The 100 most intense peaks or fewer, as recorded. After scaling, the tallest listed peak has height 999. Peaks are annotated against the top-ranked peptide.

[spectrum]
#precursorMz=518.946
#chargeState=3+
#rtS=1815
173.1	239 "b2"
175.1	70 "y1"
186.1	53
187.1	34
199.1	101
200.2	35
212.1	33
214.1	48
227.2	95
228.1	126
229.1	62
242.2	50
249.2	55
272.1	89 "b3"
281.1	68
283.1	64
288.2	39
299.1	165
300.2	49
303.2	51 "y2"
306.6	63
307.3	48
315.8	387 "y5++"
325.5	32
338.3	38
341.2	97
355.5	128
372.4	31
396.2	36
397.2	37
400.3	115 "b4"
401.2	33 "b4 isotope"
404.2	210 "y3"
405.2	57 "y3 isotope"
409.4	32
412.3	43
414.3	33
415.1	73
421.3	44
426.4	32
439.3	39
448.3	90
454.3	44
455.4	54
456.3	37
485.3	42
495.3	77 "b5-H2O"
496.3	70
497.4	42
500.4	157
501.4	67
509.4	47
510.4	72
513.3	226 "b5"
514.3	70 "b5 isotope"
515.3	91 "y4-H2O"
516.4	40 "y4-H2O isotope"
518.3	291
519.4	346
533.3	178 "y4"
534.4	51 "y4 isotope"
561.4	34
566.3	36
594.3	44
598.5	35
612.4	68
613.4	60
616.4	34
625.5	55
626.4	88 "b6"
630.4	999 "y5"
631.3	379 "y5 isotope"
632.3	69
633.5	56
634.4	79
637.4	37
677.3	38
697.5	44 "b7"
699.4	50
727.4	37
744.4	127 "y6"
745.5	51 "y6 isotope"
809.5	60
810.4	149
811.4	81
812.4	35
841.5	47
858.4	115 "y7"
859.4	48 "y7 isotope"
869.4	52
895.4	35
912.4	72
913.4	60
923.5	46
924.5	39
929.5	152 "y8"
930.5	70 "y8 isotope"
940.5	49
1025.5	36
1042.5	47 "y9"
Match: TAVQLIANNPETQR
Confidence: 0.99
PTMs: none; Chemical formula: C65H111N21O23; Explained intensity: 46%; Backbone bonds with an ion: 12 of 13; Residues whose order the peaks leave open: T1-A2

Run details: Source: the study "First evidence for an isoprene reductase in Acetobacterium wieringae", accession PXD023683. Sample details: organism: enrichment culture (Acetobacterium wieringae and Comamonas sp.); material: cells; medium: H2/bicarbonate minimal medium; treatment: no isoprene; time: 10 days. The digestion used trypsin. These are HCD spectra acquired on Orbitrap Fusion Lumos. Expect fragment mass errors of up to 0.5 m/z.